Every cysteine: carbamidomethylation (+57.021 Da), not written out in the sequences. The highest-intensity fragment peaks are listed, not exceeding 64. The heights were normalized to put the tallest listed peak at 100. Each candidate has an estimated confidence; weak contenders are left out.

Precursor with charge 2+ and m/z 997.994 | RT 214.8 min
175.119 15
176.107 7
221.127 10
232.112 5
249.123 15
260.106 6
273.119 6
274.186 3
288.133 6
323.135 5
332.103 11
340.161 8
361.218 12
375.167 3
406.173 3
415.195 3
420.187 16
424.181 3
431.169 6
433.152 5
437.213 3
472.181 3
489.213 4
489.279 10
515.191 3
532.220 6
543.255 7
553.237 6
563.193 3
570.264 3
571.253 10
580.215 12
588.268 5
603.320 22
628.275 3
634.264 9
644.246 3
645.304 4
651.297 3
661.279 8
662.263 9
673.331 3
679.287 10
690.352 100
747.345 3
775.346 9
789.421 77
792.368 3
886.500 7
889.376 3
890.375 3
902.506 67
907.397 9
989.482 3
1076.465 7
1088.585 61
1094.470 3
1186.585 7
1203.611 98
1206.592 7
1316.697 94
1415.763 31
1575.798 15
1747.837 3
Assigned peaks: 175.12 [y1 +R], 274.19 [y2 +V], 361.22 [y3 +S], 489.28 [y4 +Q], 603.32 [y5 +N], 690.35 [y6 +S], 789.42 [y7 +V], 902.51 [y8 +L], 1088.59 [y9 +W], 1203.61 [y10 +D], 1316.70 [y11 +I], 1415.76 [y12 +V], 1575.80 [y13 +C], 249.12 [b2 +FT], 420.19 [b4 +GN], 580.22 [b5 +C], 679.29 [b6 +V], 792.37 [b7 +I], 907.40 [b8 +D], 673.33 [y6-17], 1186.59 [y10-17], 288.13 [b3-18], 563.19 [b5-17], 661.28 [b6-18], 662.26 [b6-17], 775.35 [b7-17], 890.38 [b8-17], 221.13 [a2], 989.48 [precursor-17^2], 232.11 [CV-28 internal], 260.11 [CV internal], 273.12 [TGN internal], 332.10 [GNC internal], 415.20 [IDW internal], 431.17 [GNCV internal], 433.15 [TGNC internal]
ID: FTGNCVIDWLVSNQSVR (99%)
Modifications: only the fixed ones
Elemental formula: C87H135N25O27S
Source protein: Pleckstrin (PLEK, P08567)
Protein's organism: Homo sapiens
Precursor neutral mass: 1993.973 Da
Order taken from the database: F1-T2, G3-N4

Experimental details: Organism of origin: Homo sapiens. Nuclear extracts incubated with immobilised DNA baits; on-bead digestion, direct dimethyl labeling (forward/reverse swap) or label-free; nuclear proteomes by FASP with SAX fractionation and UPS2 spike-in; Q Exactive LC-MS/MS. Sample conditions: material: peripheral blood mononuclear cell nuclear extract; treatment: none (nuclear proteome); extract: nuclear extract, FASP digest; method: label-free, SAX fractionation; fraction: SAX pH 4. Tandem mass spectra were obtained by HCD.